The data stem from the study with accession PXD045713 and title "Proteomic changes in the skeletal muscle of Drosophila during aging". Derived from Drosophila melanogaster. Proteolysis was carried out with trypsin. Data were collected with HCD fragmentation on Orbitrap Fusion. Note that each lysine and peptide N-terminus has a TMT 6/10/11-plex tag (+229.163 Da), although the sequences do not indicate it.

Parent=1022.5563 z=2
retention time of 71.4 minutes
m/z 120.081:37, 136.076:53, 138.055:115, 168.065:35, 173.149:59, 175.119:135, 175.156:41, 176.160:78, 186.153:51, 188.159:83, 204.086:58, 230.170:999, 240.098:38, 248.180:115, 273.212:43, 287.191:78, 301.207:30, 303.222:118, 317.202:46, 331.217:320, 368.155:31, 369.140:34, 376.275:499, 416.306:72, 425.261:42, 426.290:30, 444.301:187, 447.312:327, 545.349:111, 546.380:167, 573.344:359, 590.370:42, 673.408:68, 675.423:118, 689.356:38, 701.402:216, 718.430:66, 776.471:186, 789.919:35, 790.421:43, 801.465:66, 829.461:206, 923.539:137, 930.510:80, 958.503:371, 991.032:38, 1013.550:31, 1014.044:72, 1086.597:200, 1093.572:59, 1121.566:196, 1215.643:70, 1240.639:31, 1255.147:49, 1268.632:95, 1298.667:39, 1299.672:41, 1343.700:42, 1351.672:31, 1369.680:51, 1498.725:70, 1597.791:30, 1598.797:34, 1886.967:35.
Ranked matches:
* TLEQQEYFTEVAK | 99%
Molecular formula: C87[13C]8H148N18[15N]2O29 | Theoretical neutral mass: 2043.0930 Da | Cleavages seen: 12 of 12 | From protein: Ankyrin (Ank, Q24241) | Protein positions: 1283-1295 | Organism: Drosophila melanogaster | Observed mass: 2043.098 Da | Stretches of unproven order: none
Assigned peaks: F immonium 120.081, Y immonium 136.076, intact tag 230.170, a1 303.222, b1 331.217, y1 376.275, a2 416.306, b2-H2O 426.290, b2 444.301, y2 447.312, a3 545.349, y3 546.380, b3 573.344, a4 673.408, y4 675.423, b4 701.402, y5 776.471, a5 801.465, b5 829.461, y6 923.539, a6 930.510, b6 958.503, prec-H2O++ 1013.550, prec-NH3++ 1014.044, y7 1086.597, a7 1093.572, b7 1121.566, y8 1215.643, a8 1240.639, b8 1268.632, y9 1343.700, b9-H2O 1351.672, b9 1369.680, b10 1498.725, b11 1597.791, b11 13C 1598.797